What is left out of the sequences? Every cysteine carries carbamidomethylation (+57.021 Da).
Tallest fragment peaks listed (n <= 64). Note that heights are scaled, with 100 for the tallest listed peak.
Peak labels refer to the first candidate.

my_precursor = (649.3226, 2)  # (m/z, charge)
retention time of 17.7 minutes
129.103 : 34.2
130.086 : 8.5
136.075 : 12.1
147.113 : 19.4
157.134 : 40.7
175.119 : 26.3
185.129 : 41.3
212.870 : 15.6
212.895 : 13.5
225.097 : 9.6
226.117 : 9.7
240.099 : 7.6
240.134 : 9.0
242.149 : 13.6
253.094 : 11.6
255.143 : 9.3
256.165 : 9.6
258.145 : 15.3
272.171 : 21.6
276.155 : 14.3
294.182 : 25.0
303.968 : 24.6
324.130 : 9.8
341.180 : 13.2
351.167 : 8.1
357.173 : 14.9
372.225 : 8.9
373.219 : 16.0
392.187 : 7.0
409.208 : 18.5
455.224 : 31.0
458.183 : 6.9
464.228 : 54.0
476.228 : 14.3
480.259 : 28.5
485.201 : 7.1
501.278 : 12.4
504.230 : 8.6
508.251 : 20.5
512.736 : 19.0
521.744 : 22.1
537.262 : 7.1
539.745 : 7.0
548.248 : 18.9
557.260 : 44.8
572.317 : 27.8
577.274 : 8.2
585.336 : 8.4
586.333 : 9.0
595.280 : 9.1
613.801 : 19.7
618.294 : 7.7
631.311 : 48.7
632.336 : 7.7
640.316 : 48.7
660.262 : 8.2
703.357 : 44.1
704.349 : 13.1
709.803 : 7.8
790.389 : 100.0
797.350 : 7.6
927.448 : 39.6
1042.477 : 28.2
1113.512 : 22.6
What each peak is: 157.13 a2 | 175.12 y1 | 185.13 b2 | 225.10 internal-HS | 253.09 internal-DH | 255.14 y2-NH3 | 256.17 b3 | 272.17 y2 | 324.13 internal-ADH | 373.22 y3 | 455.22 y8-H2O++ | 464.23 y8++ | 480.26 a5 | 501.28 y4 | 508.25 b5 | 512.74 y9-H2O++ | 521.74 y9++ | 557.26 y10++ | 572.32 y5 | 577.27 b6-H2O | 595.28 b6 | 613.80 y11++ | 640.32 prec-H2O++ | 703.36 y6 | 790.39 y7 | 927.45 y8 | 1042.48 y9 | 1113.51 y10
Suggested sequence: ALADHSMAQTPR (prob. 0.99)
Modified residues: none
Monoisotopic mass: 1296.6245 Da
Matched intensity: 62%
Backbone bonds with an ion: 11 of 11
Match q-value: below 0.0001

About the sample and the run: The sample was prepared from Homo sapiens. Sample details: run type: blank. Proteins were cut into peptides with trypsin. Fragmentation: HCD; instrument: Q Exactive HF.